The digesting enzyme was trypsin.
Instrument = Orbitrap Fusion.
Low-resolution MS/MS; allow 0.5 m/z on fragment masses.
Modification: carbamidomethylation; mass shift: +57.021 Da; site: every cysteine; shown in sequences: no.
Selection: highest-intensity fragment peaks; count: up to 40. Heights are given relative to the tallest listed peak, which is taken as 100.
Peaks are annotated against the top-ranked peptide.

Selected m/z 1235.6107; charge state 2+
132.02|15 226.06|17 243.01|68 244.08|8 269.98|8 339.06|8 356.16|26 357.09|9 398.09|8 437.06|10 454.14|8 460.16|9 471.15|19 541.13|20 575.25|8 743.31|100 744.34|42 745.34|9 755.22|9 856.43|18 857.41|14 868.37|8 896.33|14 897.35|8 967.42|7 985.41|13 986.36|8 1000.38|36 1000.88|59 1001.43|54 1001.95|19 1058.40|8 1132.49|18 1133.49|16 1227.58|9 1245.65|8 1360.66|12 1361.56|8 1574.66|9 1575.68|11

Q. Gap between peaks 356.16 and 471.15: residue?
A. The match is aspartate (D): gap 114.99, residue mass 115.03.

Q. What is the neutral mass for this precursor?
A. 2469.207 Da, calculated as (m/z − 1.00728) × 2.

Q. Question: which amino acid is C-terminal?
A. Residue: lysine (K).

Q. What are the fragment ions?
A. 460.16 is y4; 575.25 is y5; 743.31 is y7; 856.43 is y8; 985.41 is y9; 1132.49 is y10; 1245.65 is y11; 1360.66 is y12; 1574.66 is y14; 1000.88 is y19++; 1058.40 is y20++; 243.01 is b2; 356.16 is b3; 471.15 is b4; 896.33 is b9; 967.42 is y9-H2O; 1227.58 is y11-H2O; 226.06 is b2-NH3; 339.06 is b3-NH3; 454.14 is b4-NH3; 868.37 is a9; 744.34 is y7 isotope; 897.35 is b9 isotope; 986.36 is y9 isotope; 1133.49 is y10 isotope; 1361.56 is y12 isotope

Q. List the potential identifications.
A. NQIDPGDGVDVDLFELPADELAK
Conf.: near certain

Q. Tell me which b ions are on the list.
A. b2, b3, b4 and b9.

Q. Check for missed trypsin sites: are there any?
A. Count: 0.

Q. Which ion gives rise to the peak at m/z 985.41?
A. For m/z 985.41, the assignment is y9: the last 9 residues (ELPADELAK), charge 1+.

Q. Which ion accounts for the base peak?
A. m/z 743.31 is identified as y7, representing the last 7 residues (PADELAK), charge 1+.